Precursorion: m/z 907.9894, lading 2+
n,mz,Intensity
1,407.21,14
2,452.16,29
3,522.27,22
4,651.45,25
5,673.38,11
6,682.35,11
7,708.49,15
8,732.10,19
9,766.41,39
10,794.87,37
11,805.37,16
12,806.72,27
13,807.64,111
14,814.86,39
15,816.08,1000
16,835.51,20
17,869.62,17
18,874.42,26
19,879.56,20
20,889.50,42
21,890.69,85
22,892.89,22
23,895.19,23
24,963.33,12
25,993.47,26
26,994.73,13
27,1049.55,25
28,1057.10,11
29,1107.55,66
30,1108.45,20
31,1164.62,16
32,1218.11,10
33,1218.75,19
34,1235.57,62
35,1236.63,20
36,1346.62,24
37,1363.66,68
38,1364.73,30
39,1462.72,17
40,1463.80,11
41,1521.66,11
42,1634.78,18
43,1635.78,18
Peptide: ALPAVQQNNLDEDLIR(+6)
How sure: 99%
Not ruled out: -
Mods: a heavy SILAC label on R16 | Monoisotopic mass: 1813.9630 Da | Protein: Ubiquitin-like modifier-activating enzyme 1 (UBA1, P22314) | Taxon: Homo sapiens | Neutral mass: 1813.964 Da | Order not fixed by the main ion series: A1-L2, P3-V5, D13-I15
Fragment ions: y14++ = 816.08, y11 = 1363.66, y9 = 1107.55, y10 = 1235.57, y6 = 766.41, y11 isotope = 1364.73, b5 = 452.16, y8 = 993.47, y5 = 651.45, b10 = 1049.55, y11-NH3 = 1346.62, y4 = 522.27, y7 = 879.56, y9 isotope = 1108.45, y10 isotope = 1236.63, b15 isotope = 1635.78, b15 = 1634.78, b8-NH3 = 805.37, b11 = 1164.62

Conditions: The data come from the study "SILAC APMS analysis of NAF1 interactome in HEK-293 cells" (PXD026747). Biological source: Homo sapiens. Conditions of this sample: strain: Flp-In T-REx 293; material: cells; time: 3 h induction. The sample was digested using trypsin. Acquisition instrument: LTQ Orbitrap Elite. MS2 resolution: low (0.5 m/z tolerance).